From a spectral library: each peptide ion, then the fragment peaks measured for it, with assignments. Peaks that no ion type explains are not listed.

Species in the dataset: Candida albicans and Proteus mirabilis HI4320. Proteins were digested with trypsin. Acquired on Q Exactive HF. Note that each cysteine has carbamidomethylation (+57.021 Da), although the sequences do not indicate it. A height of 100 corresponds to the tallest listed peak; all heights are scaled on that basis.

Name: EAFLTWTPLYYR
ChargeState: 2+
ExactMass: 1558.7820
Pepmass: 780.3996
mz: [120.081, 136.076, 201.087, 711.381, 175.119, 173.092, 998.494, 211.144, 348.156, 288.134, 1099.539, 812.427, 694.358, 183.149]
relInt: [100, 22, 19, 10, 9, 8, 7, 6, 6, 5, 5, 5, 5, 4]
assignment: ["immonium F", "immonium Y", "b(2)", "y(5)", "y(1)", "a(2)", "y(7)", "int PL", "b(3)", "int TW", "y(8)", "y(6)", "y(5)-NH3", "int PL-CO"]
Assignment confidence: 99%

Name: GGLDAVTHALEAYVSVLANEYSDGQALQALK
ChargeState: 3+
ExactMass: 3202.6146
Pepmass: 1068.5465
mz: [136.076, 1135.577, 459.292, 828.494, 331.233, 1064.531, 1030.552, 147.113, 1298.633, 332.160, 1193.617, 935.491, 572.375, 822.410, 643.417, 313.187, 260.196, 130.086, 943.528, 442.267, 568.292, 1466.736, 244.093, 187.108, 1436.697, 129.103, 315.130, 1507.742, 235.107, 185.129, 1322.653, 1398.697, 157.134, 1397.704, 186.088, 207.113, 751.370, 299.173, 614.311, 159.113, 441.280, 384.223, 343.162, 428.214, 257.124, 1484.727, 228.135, 723.381, 532.774, 350.172, 407.156, 1620.796, 468.248, 1490.693, 226.083]
relInt: [100, 57, 32, 31, 28, 28, 27, 26, 25, 24, 24, 23, 23, 23, 22, 21, 19, 18, 17, 15, 14, 12, 12, 12, 11, 11, 10, 10, 10, 10, 10, 9, 9, 9, 9, 9, 8, 8, 8, 8, 8, 7, 7, 6, 6, 6, 6, 6, 6, 6, 6, 6, 5, 5, 5]
assignment: ["immonium Y", "b(12)", "y(4)", "y(8)", "y(3)", "b(11)", "y(10)", "y(1)", "b(13)", "int YVS-H2O", "y(11)", "b(10)", "y(5)", "b(9)", "y(6)", "int QAL", "y(2)", "y(1)-NH3", "y(9)", "y(4)-NH3", "b(12)++", "b(15)-H2O", "int NE", "int VS", "y(13)", "y(1)-H2O", "int ANE", "y(14)", "int AY", "int AL", "y(12)", "b(14) isotope", "int AL-CO", "b(14)", "int AN", "int AY-CO", "b(8)", "int LAN", "b(7)", "int VS-CO", "y(4)-H2O", "int ALQA", "b(4)", "int LANE", "int GQA", "b(15)", "b(3)", "a(8)", "b(11)++", "int YVS", "int NEY", "y(15)", "b(10)++", "y(14)-NH3", "int NE-H2O"]
Assignment confidence: 99%

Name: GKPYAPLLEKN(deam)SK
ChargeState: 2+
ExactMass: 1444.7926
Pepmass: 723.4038
mz: [129.102, 332.160, 929.529, 234.146, 186.124, 349.171, 453.271, 581.364, 696.392, 1000.571, 477.265, 147.113, 324.228, 719.388, 169.097, 136.076, 606.304, 130.087, 1260.686, 1163.624, 911.515, 486.254, 216.134, 429.212, 542.295, 282.180, 465.268, 500.249, 266.150]
relInt: [100, 43, 34, 33, 27, 20, 17, 15, 15, 12, 12, 10, 10, 10, 9, 8, 7, 7, 7, 7, 5, 5, 5, 4, 4, 4, 3, 3, 3]
assignment: ["y(1)-H2O", "int PYA", "y(8)", "y(2)", "b(2)", "y(3)", "int PLLE", "int PLLEK", "int PLLEKN(deam)", "y(9)", "y(4)", "y(1)", "int PLL", "y(6)", "b(2)-NH3", "immonium Y", "y(5)", "y(1)-NH3", "y(11)", "y(10)", "y(8)-H2O", "int LEKN(deam)", "y(2)-H2O", "b(4)-NH3", "int PYAPL", "int APL", "y(8)++", "b(5)-NH3", "b(3)-NH3"]
Assignment confidence: 99%

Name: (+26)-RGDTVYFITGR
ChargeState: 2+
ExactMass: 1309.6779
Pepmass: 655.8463
mz: [120.081, 175.119, 756.404, 355.173, 956.522, 136.076, 158.093, 718.357, 865.417, 593.342, 1128.571, 232.141, 446.268, 316.161, 511.255, 215.114, 333.189, 855.472, 555.289, 439.195]
relInt: [100, 83, 58, 57, 45, 44, 37, 37, 35, 25, 24, 23, 23, 22, 22, 21, 17, 17, 17, 17]
assignment: ["immonium F", "y(1)", "y(6)", "b(3)", "y(8)", "immonium Y", "y(1)-NH3", "b(6)", "b(7)", "y(5)", "y(10)", "y(2)", "y(4)", "y(3)-NH3", "int TVYF", "y(2)-NH3", "y(3)", "y(7)", "b(5)", "b(4)-NH3"]
Assignment confidence: 90%